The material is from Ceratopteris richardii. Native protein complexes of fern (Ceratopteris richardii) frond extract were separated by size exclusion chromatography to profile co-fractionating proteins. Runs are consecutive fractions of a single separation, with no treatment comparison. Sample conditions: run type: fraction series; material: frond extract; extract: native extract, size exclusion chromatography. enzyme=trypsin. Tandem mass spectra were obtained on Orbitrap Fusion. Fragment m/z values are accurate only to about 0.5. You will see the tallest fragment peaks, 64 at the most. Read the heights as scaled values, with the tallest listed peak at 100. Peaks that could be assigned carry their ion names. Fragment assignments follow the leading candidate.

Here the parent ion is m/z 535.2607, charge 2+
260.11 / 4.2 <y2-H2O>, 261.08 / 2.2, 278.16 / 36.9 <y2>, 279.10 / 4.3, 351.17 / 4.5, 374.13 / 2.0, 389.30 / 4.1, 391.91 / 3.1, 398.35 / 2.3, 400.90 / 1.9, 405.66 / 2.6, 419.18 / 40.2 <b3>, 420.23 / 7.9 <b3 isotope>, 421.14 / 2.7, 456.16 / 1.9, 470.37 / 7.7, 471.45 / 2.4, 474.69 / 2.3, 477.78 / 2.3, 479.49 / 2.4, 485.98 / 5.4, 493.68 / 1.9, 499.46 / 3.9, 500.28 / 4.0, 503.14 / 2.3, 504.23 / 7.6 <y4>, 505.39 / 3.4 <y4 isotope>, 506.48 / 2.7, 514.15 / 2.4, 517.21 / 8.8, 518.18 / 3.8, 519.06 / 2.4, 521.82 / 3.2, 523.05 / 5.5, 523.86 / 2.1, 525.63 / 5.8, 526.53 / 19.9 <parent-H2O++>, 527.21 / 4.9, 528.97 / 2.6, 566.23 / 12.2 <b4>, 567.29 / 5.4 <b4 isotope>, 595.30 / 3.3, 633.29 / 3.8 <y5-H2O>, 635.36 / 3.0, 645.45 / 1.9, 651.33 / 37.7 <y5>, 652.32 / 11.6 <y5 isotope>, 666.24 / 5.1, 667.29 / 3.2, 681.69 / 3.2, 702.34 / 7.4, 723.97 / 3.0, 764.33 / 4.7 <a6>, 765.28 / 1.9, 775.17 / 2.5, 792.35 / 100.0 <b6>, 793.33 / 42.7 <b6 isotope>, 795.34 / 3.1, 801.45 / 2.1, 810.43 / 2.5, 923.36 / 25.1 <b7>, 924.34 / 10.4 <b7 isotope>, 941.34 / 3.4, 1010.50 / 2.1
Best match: RFDFPEMK (confidence 95%)
Modified residues: none
Calculated mass: 1068.5063 Da
Matched intensity: 70%
Backbone bonds with an ion: 4 of 7
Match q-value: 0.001
Protein match: Lactoylglutathione lyase (KP509_01G022700, A0A8T2VIW8)
Observed mass: 1068.507 Da